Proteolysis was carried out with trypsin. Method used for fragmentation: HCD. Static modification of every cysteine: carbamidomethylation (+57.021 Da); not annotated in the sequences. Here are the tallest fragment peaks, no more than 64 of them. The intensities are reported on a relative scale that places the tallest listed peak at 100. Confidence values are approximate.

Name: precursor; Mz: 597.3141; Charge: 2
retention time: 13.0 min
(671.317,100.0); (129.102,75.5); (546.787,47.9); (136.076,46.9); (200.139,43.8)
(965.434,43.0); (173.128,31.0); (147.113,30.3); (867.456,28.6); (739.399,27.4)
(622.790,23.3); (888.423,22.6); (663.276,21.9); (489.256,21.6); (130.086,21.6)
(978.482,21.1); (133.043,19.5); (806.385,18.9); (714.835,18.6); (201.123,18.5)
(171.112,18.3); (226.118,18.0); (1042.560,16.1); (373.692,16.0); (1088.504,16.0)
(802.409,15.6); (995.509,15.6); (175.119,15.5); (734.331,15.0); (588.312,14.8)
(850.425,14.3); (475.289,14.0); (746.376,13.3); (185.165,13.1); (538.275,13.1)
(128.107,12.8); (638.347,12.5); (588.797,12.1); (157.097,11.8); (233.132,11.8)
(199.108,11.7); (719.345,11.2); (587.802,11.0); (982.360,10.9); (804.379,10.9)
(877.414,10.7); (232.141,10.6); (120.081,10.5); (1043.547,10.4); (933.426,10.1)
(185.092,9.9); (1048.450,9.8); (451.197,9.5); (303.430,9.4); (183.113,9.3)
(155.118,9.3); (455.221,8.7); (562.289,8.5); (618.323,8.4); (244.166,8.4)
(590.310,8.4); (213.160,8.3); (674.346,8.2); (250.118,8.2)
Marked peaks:
mz,ion
147.113,y_1 +K
475.289,y_4 +TNL
638.347,y_5 +Y
739.399,y_6 +T
867.456,y_7 +Q
995.509,y_8 +Q
546.787,y_9^2+ +P
199.108,b_2 +TP
455.221,b_4 +QQ
719.345,b_6 +TY
129.102,y_1-18
130.086,y_1-17
850.425,y_7-17
978.482,y_8-17
489.256,y_8-18^2+
538.275,y_9-17^2+
171.112,a_2
588.312,precursor-18^2+
588.797,precursor-17^2+
136.076,imm Y
Candidate: TPQQTYTNLK - 0.99
Modifications: none; Monoisotopic mass: 1192.6088 Da; Mass error: +4.1 ppm; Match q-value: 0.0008; Order taken from the database: T7-L9
Probable co-eluting peptide: VTCSPPVCPKPDCSGK, charge 3, m/z 596.94; its peaks: b_2 201.123, y_4 451.197, y_6 663.276, y_8 888.423, y_9 1048.450